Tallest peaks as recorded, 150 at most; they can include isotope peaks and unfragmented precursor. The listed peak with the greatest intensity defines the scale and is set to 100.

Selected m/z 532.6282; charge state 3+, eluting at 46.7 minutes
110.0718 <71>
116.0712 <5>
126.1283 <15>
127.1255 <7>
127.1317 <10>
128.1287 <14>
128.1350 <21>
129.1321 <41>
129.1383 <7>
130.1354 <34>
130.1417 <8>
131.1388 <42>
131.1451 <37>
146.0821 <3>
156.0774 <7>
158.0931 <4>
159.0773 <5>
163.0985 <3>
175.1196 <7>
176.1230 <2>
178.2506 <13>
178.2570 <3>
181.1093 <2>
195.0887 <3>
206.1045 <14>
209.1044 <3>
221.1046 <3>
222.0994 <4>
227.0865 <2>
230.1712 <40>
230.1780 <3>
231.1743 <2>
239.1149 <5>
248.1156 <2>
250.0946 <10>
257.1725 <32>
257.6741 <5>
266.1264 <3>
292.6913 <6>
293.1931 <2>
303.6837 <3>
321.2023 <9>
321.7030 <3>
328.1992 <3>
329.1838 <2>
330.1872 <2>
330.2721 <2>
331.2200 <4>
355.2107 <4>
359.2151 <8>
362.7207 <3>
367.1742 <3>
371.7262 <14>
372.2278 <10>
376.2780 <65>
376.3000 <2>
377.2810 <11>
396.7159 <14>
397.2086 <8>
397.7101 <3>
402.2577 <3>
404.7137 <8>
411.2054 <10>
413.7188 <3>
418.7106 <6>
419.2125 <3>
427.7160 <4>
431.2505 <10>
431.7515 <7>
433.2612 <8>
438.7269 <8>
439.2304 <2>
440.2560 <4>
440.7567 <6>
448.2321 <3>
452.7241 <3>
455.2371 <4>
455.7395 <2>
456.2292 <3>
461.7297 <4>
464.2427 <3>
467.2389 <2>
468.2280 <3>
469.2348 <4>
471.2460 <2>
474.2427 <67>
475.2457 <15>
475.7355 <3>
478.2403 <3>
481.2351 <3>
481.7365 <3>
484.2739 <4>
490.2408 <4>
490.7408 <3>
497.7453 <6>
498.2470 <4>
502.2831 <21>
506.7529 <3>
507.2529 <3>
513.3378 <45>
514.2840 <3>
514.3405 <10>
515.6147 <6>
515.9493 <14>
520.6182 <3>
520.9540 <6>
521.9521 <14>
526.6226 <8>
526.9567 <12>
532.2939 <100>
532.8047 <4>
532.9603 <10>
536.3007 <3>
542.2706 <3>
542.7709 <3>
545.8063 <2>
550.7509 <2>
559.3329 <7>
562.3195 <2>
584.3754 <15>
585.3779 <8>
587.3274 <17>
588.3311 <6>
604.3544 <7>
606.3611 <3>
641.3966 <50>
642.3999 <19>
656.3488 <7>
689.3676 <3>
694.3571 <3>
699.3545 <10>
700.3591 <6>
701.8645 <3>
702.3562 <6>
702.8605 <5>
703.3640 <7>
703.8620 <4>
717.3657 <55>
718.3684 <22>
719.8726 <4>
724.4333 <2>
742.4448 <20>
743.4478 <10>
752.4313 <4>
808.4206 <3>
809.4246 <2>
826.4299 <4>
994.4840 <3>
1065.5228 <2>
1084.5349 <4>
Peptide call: none found
Observed mass: 1594.863 Da

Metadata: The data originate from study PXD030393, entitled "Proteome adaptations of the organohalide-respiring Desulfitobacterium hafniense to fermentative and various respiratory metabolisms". This sample is of Desulfitobacterium hafniense DCB-2 origin. Sample conditions: strain: DCB-2; material: cells; extract: OFF-Gel peptide fraction; fraction: 08. Digestion of the proteins employed trypsin. How were the spectra acquired? On Orbitrap Fusion Lumos, using HCD.